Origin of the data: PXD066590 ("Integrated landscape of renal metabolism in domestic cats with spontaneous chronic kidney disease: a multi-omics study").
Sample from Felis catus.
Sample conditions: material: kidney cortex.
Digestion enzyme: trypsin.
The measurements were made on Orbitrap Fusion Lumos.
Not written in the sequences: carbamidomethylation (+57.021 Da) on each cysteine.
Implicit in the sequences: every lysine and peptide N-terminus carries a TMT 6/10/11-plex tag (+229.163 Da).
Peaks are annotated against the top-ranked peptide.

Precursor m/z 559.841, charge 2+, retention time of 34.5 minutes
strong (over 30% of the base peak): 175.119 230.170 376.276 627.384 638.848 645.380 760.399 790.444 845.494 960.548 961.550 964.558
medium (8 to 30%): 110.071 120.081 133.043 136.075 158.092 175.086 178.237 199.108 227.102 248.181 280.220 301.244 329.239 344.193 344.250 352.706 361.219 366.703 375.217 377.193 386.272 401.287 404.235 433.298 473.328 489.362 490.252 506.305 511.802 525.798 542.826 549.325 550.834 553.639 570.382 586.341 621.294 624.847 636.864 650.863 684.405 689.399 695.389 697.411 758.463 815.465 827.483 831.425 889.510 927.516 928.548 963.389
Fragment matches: 175.12 -> y(1) +R | 361.22 -> y(3) +SV | 689.40 -> y(6) +SQL | 790.44 -> y(7) +T | 329.24 -> b(1) +V | 645.38 -> b(4) +TSQ | 758.46 -> b(5) +L | 845.49 -> b(6) +S | 158.09 -> y(1)-NH3 | 344.19 -> y(3)-NH3 | 827.48 -> b(6)-H2O | 301.24 -> a(1) | 550.83 -> parent-H2O^2+ | 230.17 -> tag ion
Sequence: VTSQLSVR (confidence 0.99)
Modifications: only the fixed ones; Elemental formula: C45[13C]4H88N13[15N]O15; Calculated monoisotopic mass: 1117.6658 Da; Backbone bonds with an ion: 6 of 7; Protein: Large ribosomal subunit protein mL45 (MRPL45, A0ABI7XXR6); Taxon: Felis catus; Stretches of unproven order: S3-Q4